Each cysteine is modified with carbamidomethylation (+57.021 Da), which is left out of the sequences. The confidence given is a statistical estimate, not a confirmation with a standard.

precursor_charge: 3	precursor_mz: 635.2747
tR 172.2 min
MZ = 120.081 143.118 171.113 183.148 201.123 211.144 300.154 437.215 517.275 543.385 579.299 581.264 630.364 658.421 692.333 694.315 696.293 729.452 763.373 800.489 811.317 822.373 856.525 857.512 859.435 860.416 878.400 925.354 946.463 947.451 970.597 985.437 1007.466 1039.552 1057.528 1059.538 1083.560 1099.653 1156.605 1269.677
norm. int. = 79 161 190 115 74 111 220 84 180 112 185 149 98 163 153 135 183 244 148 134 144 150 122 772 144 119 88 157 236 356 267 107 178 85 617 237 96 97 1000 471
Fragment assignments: Imm-F (120.081), b4 (437.215), y5 (581.264), b7 (692.333), y6 (696.293), b8 (763.373), y7 (811.317), b9 (878.400), y8 (925.354)
Suggested sequence: EHVAPSAADTNDN(+0.98)GDFSR, highly likely
Formula: C77H114N24O33 | Theoretical neutral mass: 1902.7980 Da | Share of listed intensity explained: 14% | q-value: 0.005 | Neutral mass: 1902.802 Da

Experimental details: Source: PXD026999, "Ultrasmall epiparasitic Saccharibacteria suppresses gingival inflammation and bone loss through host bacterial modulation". The biological material was derived from Schaalia odontolytica. Experimental condition: material: cell wall; medium: brain heart infusion (BHI) broth; time: 24 h growth; extract: mutanolysin-released cell wall proteins. Digestion was done with trypsin. MS instrument: Orbitrap Fusion.